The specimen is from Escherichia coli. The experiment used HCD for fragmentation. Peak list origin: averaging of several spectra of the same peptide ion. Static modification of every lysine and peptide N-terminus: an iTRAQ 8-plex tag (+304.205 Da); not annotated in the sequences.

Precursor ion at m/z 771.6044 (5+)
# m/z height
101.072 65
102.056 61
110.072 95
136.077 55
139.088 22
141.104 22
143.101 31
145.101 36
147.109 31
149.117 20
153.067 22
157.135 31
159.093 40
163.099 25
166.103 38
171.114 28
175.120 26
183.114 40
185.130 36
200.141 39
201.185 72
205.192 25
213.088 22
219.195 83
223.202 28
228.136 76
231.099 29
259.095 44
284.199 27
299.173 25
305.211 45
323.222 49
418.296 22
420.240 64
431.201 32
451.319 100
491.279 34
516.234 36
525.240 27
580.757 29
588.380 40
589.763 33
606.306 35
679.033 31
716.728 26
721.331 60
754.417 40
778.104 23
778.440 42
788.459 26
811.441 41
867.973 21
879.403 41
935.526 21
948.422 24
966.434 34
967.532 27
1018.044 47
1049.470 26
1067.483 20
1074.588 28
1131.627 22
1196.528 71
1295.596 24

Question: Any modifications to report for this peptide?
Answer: Yes. Modification list: deamidation on N3.

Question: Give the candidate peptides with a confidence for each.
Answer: DAN[Deamidated]DTGSTEVQVALLTAQINHLQGHFAEHK (confident, 99%)

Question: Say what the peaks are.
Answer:
  101.072 immonium Q
  102.056 immonium E
  110.072 immonium H
  157.135 int AL-CO
  171.114 int VA
  185.130 int AL
  200.141 int VQ-CO
  213.088 int TE-H2O
  228.136 int VQ
  231.099 int TE
  284.199 int VAL
  299.173 int QVA
  305.211 intact tag
  420.240 b1
  451.319 y1
  491.279 b2
  588.380 y2
  606.306 b3
  679.033 y15+++
  716.728 y16+++
  721.331 b4
  754.417 y10++
  778.104 y18+++
  778.440 y18+++ isotope
  788.459 y4
  867.973 y12++
  879.403 b6
  935.526 y5
  948.422 b7-H2O
  966.434 b7
  1018.044 y15++
  1049.470 b8-H2O
  1067.483 b8
  1074.588 y16++
  1196.528 b9
  1295.596 b10

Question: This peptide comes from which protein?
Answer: Small ribosomal subunit protein uS15 (rpsO, P0ADZ4), residues 18 to 47.

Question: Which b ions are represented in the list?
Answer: b1, b2, b3, b4, b6, b7, b8, b9 and b10.